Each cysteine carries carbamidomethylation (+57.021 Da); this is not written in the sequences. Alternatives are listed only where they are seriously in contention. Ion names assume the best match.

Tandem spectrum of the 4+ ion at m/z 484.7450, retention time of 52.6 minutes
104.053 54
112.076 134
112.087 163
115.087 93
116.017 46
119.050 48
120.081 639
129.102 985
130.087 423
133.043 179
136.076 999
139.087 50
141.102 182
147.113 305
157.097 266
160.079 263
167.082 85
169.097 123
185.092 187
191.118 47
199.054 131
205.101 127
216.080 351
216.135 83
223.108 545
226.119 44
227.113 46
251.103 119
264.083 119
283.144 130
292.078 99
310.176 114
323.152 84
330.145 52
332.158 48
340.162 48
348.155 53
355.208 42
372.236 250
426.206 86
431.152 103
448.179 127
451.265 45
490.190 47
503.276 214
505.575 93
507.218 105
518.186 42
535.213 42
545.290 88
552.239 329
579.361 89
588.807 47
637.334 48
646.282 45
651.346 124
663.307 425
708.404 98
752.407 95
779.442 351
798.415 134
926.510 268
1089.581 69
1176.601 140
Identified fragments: imm(M) 104.053 | imm(R-NH3) 112.087 | imm(F) 120.081 | y1-H2O 129.102 | y1-NH3 130.087 | a1 133.043 | imm(Y) 136.076 | y1 147.113 | int(PS-CO) 157.097 | int(PS-H2O) 167.082 | int(PS) 185.092 | b3-NH3²⁺ 216.080 | int(SK) 216.135 | int(SY-CO) 223.108 | int(SY) 251.103 | a2 264.083 | b2 292.078 | y2 310.176 | b5-H2O²⁺ 323.152 | int(PSY-H2O) 330.145 | b5²⁺ 332.158 | int(PSY) 348.155 | int(RSK) 372.236 | b3-NH3 431.152 | b3 448.179 | int(MRSK) 503.276 | a4 507.218 | b4-NH3 518.186 | b4 535.213 | y8²⁺ 545.290 | y4 579.361 | y9²⁺ 588.807 | y10²⁺ 637.334 | b5-NH3 646.282 | b5 663.307 | y5 708.404 | y6 779.442 | y7 926.510 | y8 1089.581 | y9 1176.601
Peptide candidates:
1) CMRSKPSYFAERLYK	0.99
Elemental formula: C86H134N24O23S2
Monoisotopic mass: 1934.9495 Da
Error: +0.7 ppm
Bonds covered: 12 of 14
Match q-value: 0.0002
Residues the ladder does not order: C1-M2, R12-L13

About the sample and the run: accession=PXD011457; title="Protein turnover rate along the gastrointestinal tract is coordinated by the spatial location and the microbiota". Organism of origin: Mus musculus. Sample details: fraction: SAX fraction pH 11. Digest: trypsin. Peptides were fragmented with HCD.